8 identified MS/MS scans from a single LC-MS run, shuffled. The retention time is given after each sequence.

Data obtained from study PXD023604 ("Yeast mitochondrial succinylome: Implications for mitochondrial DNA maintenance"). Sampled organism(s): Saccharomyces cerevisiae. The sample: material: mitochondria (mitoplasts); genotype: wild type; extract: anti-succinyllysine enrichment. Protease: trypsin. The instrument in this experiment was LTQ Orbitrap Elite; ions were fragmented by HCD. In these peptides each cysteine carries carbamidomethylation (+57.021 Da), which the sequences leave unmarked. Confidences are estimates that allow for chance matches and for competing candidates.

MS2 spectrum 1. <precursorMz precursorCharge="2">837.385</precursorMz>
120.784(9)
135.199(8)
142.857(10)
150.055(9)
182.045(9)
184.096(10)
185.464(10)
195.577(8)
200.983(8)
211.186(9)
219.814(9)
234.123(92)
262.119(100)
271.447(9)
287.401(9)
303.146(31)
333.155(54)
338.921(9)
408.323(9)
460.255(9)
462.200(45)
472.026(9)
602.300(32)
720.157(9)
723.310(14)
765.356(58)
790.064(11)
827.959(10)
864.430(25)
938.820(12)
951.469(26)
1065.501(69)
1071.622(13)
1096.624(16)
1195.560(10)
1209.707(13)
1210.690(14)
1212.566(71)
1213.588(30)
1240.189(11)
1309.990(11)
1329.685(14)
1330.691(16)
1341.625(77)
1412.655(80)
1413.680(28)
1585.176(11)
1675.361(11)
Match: NFAEFNSVYAK[Succinyl]HF
Confidence: 0.90
Fragment ions:
b2 262.119
a2 234.123
y11 1412.655
y10 1341.625
y9 1212.566
y8 1065.501
y5 765.356
b3 333.155
b4 462.200
y4 602.300
y2 303.146
y7 951.469
y6 864.430
b6 723.310
y9-17 1195.560
RT: 122.1 min

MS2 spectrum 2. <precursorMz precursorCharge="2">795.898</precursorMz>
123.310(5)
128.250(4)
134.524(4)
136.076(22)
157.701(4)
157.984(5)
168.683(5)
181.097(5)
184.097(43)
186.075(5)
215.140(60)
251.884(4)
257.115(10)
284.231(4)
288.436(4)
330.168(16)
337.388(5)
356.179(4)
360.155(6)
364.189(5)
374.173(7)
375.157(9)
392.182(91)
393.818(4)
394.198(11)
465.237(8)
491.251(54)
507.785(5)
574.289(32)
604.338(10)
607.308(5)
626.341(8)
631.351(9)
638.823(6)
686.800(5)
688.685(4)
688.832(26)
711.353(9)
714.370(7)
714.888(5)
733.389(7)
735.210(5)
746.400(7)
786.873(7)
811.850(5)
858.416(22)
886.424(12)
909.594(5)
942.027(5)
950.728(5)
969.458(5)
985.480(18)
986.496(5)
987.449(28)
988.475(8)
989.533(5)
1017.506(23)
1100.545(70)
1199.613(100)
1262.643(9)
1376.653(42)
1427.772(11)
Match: YK[Succinyl]VLEFHPFDPV
Confidence: 0.90
Fragment ions:
y10 1199.613
b2 392.182
y9 1100.545
y2 215.140
b3 491.251
b10 1376.653
y5 574.289
y8 987.449
b10(2+) 688.832
b7 1017.506
y7 858.416
Imm-Y 136.076
y3 330.168
b4 604.338
y6 711.353
b2-17 375.157
b5 733.389
y11(2+) 714.370
b2-18 374.173
internal-PFD 360.155
a2 364.189
y8-18 969.458
y6(2+) 356.179
RT: 128.1 min

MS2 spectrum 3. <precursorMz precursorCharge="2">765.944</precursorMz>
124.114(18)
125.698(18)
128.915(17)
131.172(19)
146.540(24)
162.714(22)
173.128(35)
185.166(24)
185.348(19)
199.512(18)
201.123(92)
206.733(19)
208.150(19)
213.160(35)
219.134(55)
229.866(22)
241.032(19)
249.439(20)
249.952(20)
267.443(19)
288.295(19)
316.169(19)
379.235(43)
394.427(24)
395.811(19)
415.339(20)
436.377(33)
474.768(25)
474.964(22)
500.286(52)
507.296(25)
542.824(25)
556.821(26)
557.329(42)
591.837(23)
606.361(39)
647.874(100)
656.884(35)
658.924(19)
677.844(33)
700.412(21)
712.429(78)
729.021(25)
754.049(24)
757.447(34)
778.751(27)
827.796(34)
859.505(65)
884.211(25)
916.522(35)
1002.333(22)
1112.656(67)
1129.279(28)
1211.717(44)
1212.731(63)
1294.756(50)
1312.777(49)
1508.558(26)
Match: IVKEEIFGPVVTVT
Confidence: 0.99
Fragment ions:
b12-18(2+) 647.874
y2-18 201.123
b6 712.429
b10 1112.656
b7 859.505
b11 M+1 1212.731
y2 219.134
b12-18 1294.756
b12 1312.777
b11 1211.717
b11(2+) 606.361
b12(2+) 656.884
b8 916.522
b2 213.160
prec-17(2+) 757.447
b10(2+) 556.821
b9(2+) 507.296
a2 185.166
y13-18(2+) 700.412
RT: 119.7 min

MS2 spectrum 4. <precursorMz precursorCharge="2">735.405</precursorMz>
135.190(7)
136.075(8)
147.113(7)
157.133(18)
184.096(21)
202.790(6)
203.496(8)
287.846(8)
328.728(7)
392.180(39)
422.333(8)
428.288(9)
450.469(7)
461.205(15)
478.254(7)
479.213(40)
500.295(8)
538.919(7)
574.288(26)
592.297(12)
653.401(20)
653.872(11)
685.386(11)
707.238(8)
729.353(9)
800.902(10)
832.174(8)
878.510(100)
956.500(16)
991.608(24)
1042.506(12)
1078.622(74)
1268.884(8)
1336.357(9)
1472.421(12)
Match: YK[Succinyl]SLPQGPAPAIK
Confidence: 0.90
Fragment ions:
y9 878.510
y11 1078.622
b3 479.213
b2 392.180
b4-18 574.288
y10 991.608
y7 653.401
b3-18 461.205
b9 1042.506
b4 592.297
y12(2+) 653.872
y4 428.288
Imm-Y 136.075
y1 147.113
RT: 98.0 min

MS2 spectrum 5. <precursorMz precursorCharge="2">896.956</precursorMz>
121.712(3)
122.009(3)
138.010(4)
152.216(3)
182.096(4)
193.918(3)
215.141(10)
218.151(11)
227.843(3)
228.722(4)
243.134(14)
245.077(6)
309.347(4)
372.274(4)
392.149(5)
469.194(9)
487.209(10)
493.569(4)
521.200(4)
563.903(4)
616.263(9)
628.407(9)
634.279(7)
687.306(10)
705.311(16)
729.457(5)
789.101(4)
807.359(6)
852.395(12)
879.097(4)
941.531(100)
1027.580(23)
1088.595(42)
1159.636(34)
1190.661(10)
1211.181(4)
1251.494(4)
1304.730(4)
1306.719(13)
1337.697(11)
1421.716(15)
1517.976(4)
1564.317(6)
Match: ELEDFAFPDTPTIVKA
Confidence: 0.99
Fragment ions:
y9 941.531
y10 1088.595
y11 1159.636
b6 705.311
y13 1421.716
b2 243.134
y12 1306.719
y2 218.151
b6-18 687.306
b4 487.209
a2 215.141
b5-18 616.263
b4-18 469.194
y6 628.407
b5 634.279
internal-ED 245.077
y7 729.457
internal-EDF 392.149
RT: 126.0 min

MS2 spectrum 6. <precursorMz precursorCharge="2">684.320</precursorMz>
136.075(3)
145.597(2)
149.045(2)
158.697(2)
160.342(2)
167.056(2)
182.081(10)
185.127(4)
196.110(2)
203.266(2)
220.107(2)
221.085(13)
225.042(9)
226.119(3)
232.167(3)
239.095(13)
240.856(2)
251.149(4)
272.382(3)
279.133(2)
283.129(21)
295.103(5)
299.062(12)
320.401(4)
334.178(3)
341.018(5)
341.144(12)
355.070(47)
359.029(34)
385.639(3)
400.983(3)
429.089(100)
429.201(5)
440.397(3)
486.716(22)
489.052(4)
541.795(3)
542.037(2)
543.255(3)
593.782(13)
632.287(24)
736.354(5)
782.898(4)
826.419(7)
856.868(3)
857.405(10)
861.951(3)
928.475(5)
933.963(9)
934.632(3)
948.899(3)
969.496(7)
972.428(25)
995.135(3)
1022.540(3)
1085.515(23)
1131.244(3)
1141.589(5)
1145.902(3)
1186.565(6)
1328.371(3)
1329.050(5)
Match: HLSM[Oxidation]FPQDLTY
Confidence: 0.99
Fragment ions:
b8 972.428
b5 632.287
b9 1085.515
b8(2+) 486.716
y2 283.129
b10(2+) 593.782
internal-PQD 341.144
b7 857.405
y1 182.081
b10 1186.565
y6 736.354
b7(2+) 429.201
b2 251.149
b9(2+) 543.255
Imm-Y 136.075
RT: 111.4 min

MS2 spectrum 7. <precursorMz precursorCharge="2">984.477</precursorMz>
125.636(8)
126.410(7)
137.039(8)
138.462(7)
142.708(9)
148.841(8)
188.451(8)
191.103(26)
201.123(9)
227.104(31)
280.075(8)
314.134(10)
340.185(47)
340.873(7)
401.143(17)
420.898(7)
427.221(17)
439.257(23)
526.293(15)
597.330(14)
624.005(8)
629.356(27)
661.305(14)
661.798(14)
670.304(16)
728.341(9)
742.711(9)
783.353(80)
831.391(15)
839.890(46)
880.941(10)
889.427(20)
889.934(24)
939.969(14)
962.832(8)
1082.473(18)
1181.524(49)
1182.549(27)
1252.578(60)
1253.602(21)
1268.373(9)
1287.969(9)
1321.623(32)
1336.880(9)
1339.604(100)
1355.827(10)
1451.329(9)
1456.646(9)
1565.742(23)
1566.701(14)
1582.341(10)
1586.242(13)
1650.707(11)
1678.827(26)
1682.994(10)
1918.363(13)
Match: NDGNPQTHAFVASPELVTA
Confidence: 0.99
Fragment ions:
b13 1339.604
b15(2+) 783.353
b12 1252.578
b11 1181.524
internal-PEL 340.185
b16(2+) 839.890
internal-PE 227.104
y6 629.356
y2 191.103
b17(2+) M+1 889.934
internal-PELV 439.257
b17(2+) 889.427
b10 1082.473
internal-SPEL 427.221
b4 401.143
b13(2+) 670.304
b16-17(2+) 831.391
b13-18(2+) 661.305
b18(2+) 939.969
b13-17(2+) 661.798
internal-SPE 314.134
internal-VT 201.123
RT: 110.2 min

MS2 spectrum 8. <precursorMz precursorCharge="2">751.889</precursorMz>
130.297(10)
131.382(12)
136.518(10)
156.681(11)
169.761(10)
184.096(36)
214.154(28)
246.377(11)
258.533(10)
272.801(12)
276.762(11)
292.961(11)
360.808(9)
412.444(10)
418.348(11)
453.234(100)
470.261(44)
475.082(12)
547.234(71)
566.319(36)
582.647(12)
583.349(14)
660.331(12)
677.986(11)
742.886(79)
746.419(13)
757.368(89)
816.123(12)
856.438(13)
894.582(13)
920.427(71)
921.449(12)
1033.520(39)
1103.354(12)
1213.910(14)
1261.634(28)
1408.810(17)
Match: QLK[Succinyl]IYPLPHM[Oxidation]F
Confidence: 0.90
Fragment ions:
b3-17 453.234
y6 757.368
prec-18(2+) 742.886
y7 920.427
y4 547.234
b3 470.261
y8 1033.520
b4-17 566.319
y9 1261.634
a2 214.154
b4 583.349
y7-64 856.438
b5 746.419
RT: 122.5 min